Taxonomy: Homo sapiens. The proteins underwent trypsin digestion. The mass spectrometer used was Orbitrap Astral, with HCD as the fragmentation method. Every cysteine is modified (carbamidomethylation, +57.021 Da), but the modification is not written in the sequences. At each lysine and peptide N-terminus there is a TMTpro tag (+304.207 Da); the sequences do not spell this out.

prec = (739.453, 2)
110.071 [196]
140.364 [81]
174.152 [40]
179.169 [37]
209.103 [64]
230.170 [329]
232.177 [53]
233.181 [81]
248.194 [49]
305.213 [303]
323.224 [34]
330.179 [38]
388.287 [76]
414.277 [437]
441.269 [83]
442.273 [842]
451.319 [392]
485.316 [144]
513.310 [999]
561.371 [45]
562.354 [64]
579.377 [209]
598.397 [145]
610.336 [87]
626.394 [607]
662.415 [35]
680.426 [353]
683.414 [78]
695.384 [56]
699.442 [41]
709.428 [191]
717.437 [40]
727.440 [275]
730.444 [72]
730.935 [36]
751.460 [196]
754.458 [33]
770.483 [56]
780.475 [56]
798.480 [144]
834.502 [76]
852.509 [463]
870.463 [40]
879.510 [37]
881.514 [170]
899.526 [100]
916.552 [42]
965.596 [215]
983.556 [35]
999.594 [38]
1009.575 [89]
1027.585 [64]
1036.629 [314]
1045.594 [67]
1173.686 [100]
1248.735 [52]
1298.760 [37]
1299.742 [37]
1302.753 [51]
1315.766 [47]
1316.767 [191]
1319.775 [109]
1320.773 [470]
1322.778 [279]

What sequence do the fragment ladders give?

Precursor: m/z 739.453; charge: 2+; neutral mass: 1476.891 Da.

Stepping through the y ions from the C-terminus, beginning from water plus a proton (19.018):
y1 451.319: +432.301 = K(+304.21)
y2 579.377: +128.058 = Q
y3 680.426: +101.049 = T
y4 751.460: +71.034 = A
y5 852.509: +101.049 = T
y6 965.596: +113.087 = L/I
y7 1036.629: +71.033 = A
Going from the last y ion to the whole peptide (MH+): 441.27 = H with the terminal +304.21

The b series goes from the N-terminus, and its starting value is a proton (1.007):
b1 442.273: +441.266 = H with the terminal +304.21
b2 513.310: +71.037 = A
b3 626.394: +113.084 = L/I
b4 727.440: +101.046 = T
b5 798.480: +71.040 = A
b6 899.526: +101.046 = T
b7 1027.585: +128.059 = Q
Between the last b ion and the whole peptide (MH+ - H2O): 432.30 = K(+304.21)

Spectrum assigned to HAITATQK (calc. 1476.891 Da). The masses do not tell L from I, so that choice is not read from the ladders.

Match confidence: firm
Fragment annotation: b2 (513.310) | b1 (442.273) | b3 (626.394) | y5 (852.509) | a1 (414.277) | y1 (451.319) | y3 (680.426) | y7 (1036.629) | cleaved tag (305.213) | b4 (727.440) | y6 (965.596) | y2 (579.377) | y4 (751.460) | Imm-H (110.071) | b4-H2O (709.428) | b6-H2O (881.514) | a3 (598.397) | b5 (798.480) | a2 (485.316) | b6 (899.526) | b7-H2O (1009.575) | y5-H2O (834.502) | parent-H2O(2+) (730.444) | y2-NH3 (562.354) | b7 (1027.585) | a5 (770.483) | b5-H2O (780.475) | y2-H2O (561.371) | a4 (699.442) | a7 (999.594) | parent-NH3(2+) (730.935) | y3-H2O (662.415)